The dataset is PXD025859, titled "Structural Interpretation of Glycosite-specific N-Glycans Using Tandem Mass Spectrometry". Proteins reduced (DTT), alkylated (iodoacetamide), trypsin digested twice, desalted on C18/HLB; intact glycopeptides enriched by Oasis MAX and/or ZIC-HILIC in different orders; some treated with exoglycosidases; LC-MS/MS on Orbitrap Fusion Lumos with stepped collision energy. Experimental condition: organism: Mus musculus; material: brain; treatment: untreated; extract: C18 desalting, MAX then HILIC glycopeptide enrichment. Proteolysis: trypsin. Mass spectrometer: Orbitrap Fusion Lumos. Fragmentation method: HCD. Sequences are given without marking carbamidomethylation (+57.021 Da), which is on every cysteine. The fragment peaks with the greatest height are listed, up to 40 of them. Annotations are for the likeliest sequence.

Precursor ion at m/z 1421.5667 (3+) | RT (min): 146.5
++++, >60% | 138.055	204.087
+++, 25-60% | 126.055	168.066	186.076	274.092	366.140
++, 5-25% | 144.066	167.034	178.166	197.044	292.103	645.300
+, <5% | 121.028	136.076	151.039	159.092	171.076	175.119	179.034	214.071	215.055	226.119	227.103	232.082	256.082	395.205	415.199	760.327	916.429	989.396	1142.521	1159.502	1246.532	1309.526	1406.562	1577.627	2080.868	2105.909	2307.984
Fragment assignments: no ion series assigned
ID: not identified
Measured neutral mass: 4261.678 Da